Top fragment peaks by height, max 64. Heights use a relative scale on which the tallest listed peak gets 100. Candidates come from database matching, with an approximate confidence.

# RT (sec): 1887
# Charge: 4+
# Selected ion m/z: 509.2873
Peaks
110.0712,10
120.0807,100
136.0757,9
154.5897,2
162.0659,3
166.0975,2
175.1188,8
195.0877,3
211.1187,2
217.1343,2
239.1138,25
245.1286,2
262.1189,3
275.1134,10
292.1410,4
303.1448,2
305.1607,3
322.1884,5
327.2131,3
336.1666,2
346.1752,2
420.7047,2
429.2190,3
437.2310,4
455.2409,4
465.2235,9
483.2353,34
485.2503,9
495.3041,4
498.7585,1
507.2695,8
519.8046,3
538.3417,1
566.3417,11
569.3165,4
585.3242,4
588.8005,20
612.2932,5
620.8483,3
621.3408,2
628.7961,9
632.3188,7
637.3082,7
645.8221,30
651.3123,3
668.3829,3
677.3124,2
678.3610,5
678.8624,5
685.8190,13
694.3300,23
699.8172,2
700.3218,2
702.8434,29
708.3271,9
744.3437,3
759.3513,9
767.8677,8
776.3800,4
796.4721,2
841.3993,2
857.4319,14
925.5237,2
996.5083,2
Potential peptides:
1) RVAPAALDAMIEKVGLSHR | high
PTMs: none; Mass error: -0.2 ppm; Share of listed intensity explained: 32%; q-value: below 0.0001; Taxon: Akkermansia muciniphila
Annotation: 110.0712 [immonium H]; 120.0807 [b2-NH3 2+]; 175.1188 [y1]; 327.2131 [b3]; 495.3041 [b5]; 498.7585 [b10 2+]; 519.8046 [y9 2+]; 538.3417 [a6]; 566.3417 [b6]; 569.3165 [y5]; 585.3242 [y10 2+]; 620.8483 [y11 2+]; 668.3829 [y6]; 678.3610 [y12 2+]; 678.8624 [y12 2+ 13C]; 796.4721 [y7]; 925.5237 [y8]
Further peaks fit a co-eluting peptide: HTPFFNNYRPQFYFR (4+, m/z 509.25): 239.1138 [b2]; 322.1884 [y2]; 336.1666 [b3]; 483.2353 [b4]; 485.2503 [y3]; 632.3188 [y4]; 744.3437 [b6]; 857.4319 [y6]

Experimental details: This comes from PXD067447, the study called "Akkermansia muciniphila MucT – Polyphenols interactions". Sample from Akkermansia muciniphila ATCC BAA-835. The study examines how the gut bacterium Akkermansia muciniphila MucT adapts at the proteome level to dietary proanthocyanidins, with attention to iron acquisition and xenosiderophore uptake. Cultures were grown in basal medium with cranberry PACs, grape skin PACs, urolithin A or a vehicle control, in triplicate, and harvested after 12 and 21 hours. Sample conditions: strain: MucT (ATCC BAA-835); material: cells; medium: basal medium; treatment: vehicle control; time: 12 h. The digestion used trypsin. How were the spectra acquired? On Orbitrap Exploris 480, using HCD.